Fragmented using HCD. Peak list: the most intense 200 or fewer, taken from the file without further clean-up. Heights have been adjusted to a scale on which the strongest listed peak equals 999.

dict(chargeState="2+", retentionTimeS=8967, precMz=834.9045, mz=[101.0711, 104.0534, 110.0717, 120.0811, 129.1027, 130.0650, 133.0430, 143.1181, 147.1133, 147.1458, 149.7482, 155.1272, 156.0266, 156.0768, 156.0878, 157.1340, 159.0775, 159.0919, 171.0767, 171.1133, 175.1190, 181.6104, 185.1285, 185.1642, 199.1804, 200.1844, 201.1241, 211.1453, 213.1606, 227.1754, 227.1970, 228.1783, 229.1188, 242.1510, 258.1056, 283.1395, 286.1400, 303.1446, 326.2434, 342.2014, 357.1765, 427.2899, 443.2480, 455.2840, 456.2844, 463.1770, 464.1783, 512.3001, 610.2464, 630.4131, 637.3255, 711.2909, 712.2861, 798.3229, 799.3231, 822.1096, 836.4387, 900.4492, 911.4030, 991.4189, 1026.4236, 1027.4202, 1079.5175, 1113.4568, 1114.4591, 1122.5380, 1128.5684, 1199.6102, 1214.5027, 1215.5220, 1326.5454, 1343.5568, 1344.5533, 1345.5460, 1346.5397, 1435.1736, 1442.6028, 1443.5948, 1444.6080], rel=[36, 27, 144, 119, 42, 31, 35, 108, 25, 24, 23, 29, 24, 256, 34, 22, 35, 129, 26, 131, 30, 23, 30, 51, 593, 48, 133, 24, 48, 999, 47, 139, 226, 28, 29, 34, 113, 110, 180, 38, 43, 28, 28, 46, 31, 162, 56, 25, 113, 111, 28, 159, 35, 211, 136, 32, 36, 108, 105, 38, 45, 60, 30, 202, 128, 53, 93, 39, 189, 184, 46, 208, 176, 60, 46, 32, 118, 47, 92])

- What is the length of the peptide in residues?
  The peptide has 14 residues.

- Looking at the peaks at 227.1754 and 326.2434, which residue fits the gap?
  Here the gap is 99.0680, a match for valine (V) with its residue mass of 99.0684.

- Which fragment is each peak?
  156.0768 y1 +H; 303.1446 y2 +F; 463.1770 y3 +C(+57.02); 610.2464 y4 +F; 711.2909 y5 +T; 798.3229 y6 +S; 911.4030 y7 +L; 1026.4236 y8 +D; 1113.4568 y9 +S; 1214.5027 y10 +T; 1343.5568 y11 +E; 1442.6028 y12 +V; 227.1754 b2 +LL; 326.2434 b3 +V; 455.2840 b4 +E; 199.1804 a2; 427.2899 a4; 185.1642 internal-LV-CO; 201.1241 internal-LS; 213.1606 internal-LV; 229.1188 internal-VE; 342.2014 internal-LVE; 443.2480 internal-LVET; 110.0717 imm. H; 120.0811 imm. F; 133.0430 imm. C(cam); 200.1844 a2+i; 228.1783 b2+i; 464.1783 y3+i; 799.3231 y6+i; 1114.4591 y9+i; 1344.5533 y11+i; 1345.5460 y11+2i; 1346.5397 y11+3i; 1443.5948 y12+i

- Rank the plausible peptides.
  LLVETSDLSTFC(+57.02)FH
Match confidence: 99%

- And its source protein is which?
  Nck-associated protein 1-like (NCKAP1L, P55160), residues 531 to 544.

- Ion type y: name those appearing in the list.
  y1, y2, y3, y4, y5, y6, y7, y8, y9, y10, y11 and y12.

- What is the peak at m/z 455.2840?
  The ion b4 gives the peak at m/z 455.2840; it corresponds to the first 4 residues (LLVE), charge 1+.

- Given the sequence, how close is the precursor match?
  Expected m/z 834.9005; deviation +4.8 ppm.